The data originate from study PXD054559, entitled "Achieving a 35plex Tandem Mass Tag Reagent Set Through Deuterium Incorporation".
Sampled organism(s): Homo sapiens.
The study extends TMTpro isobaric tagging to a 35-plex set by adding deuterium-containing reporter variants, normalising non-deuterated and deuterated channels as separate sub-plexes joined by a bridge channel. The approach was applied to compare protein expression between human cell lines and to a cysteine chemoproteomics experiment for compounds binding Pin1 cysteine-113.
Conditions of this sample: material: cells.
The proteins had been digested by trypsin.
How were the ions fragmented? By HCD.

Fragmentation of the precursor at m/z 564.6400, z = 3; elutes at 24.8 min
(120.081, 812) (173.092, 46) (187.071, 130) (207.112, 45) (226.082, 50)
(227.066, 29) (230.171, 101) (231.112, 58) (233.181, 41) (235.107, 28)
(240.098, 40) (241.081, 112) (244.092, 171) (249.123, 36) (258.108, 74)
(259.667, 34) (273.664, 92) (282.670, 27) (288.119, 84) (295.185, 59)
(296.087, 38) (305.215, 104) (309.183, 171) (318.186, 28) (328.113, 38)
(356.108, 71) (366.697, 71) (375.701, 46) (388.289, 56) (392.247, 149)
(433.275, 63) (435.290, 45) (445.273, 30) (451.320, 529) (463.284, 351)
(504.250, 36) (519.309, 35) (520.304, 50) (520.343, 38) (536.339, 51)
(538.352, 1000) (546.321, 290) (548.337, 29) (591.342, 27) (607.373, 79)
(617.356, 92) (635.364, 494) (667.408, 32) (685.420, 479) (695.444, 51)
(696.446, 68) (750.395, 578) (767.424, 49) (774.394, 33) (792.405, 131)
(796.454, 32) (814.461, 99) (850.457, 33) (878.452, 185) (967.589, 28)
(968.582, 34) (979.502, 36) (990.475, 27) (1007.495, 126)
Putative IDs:
* [TMTpro]-SATADQEFSK[TMTpro] [almost certain]
Modified residues: a TMTpro tag on the N-terminus and a TMTpro tag on K10 | Formula: C61[13C]14H120N14[15N]4O25 | Share of listed intensity explained: 78% | Bond coverage: 8 of 9 | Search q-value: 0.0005 | Precursor neutral mass: 1690.898 Da
Interpreted peaks:
(120.081, 812)[imm(F)] (173.092, 46)[int. AT] (187.071, 130)[int. AD] (207.112, 45)[int. FS-CO] (226.082, 50)[none]
(227.066, 29)[none] (230.171, 101)[none] (231.112, 58)[none] (233.181, 41)[none] (235.107, 28)[int. FS]
(240.098, 40)[int. QE-H2O] (241.081, 112)[none] (244.092, 171)[int. DQ] (249.123, 36)[none] (258.108, 74)[int. QE]
(259.667, 34)[none] (273.664, 92)[none] (282.670, 27)[none] (288.119, 84)[int. TAD] (295.185, 59)[none]
(296.087, 38)[none] (305.215, 104)[intact tag] (309.183, 171)[none] (318.186, 28)[none] (328.113, 38)[none]
(356.108, 71)[none] (366.697, 71)[none] (375.701, 46)[none] (388.289, 56)[none] (392.247, 149)[b1]
(433.275, 63)[none] (435.290, 45)[a2] (445.273, 30)[b2-H2O] (451.320, 529)[y1] (463.284, 351)[b2]
(504.250, 36)[none] (519.309, 35)[none] (520.304, 50)[none] (520.343, 38)[y2-H2O] (536.339, 51)[a3]
(538.352, 1000)[y2] (546.321, 290)[b3-H2O] (548.337, 29)[none] (591.342, 27)[none] (607.373, 79)[a4]
(617.356, 92)[b4-H2O] (635.364, 494)[b4] (667.408, 32)[y3-H2O] (685.420, 479)[y3] (695.444, 51)[none]
(696.446, 68)[none] (750.395, 578)[b5] (767.424, 49)[none] (774.394, 33)[none] (792.405, 131)[none]
(796.454, 32)[y4-H2O] (814.461, 99)[y4] (850.457, 33)[a6] (878.452, 185)[b6] (967.589, 28)[none]
(968.582, 34)[none] (979.502, 36)[a7] (990.475, 27)[b7-NH3] (1007.495, 126)[b7]